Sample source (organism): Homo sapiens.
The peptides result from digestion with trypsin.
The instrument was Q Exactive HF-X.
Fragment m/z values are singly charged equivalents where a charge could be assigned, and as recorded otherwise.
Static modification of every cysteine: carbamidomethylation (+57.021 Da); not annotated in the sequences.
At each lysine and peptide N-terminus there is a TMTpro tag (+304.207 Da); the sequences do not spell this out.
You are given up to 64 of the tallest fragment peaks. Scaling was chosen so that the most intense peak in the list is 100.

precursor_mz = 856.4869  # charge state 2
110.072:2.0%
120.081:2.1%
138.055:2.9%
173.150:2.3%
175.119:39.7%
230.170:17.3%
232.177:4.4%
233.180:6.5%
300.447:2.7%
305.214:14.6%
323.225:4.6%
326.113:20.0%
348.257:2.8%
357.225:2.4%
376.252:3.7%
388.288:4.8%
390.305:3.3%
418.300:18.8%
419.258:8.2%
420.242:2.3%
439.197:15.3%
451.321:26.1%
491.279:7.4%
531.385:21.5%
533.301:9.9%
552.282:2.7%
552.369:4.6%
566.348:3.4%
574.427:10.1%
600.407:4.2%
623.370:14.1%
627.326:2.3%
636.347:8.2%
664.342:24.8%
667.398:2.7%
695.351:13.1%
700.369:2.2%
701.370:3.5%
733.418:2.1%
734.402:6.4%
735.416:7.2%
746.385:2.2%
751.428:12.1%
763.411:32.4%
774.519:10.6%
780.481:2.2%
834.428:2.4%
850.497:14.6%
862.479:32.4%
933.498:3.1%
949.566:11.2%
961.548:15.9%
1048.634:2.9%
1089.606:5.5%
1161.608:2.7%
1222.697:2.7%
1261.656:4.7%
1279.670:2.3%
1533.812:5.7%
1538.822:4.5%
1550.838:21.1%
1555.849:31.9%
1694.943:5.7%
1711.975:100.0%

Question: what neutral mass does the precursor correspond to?
1710.959 Da, which is the difference m/z − 1.00728 multiplied by 2.

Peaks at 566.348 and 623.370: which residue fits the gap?
A residue mass of 57.021, that of glycine (G), matches the observed gap of 57.022.

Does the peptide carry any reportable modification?
Negative.

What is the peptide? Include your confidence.
#1 NNMVVVQGDK	high

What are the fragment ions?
{"1711.975": "parent", "862.479": "b5", "763.411": "b4", "451.321": "y1", "664.342": "b3", "961.548": "b6", "305.214": "intact tag", "850.497": "y5", "623.370": "y3", "751.428": "y4", "949.566": "y6", "533.301": "b2", "419.258": "b1", "636.347": "a3", "735.416": "a4", "734.402": "y4-NH3", "1089.606": "b7", "1261.656": "b9", "566.348": "y2", "1048.634": "y7", "746.385": "b4-NH3", "733.418": "y4-H2O"}

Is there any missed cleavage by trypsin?
Zero missed sites.

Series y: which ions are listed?
y1, y2, y3, y4, y5, y6 and y7.

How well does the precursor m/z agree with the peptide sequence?
Compared with the calculated m/z (856.4865), the error amounts to +0.5 ppm.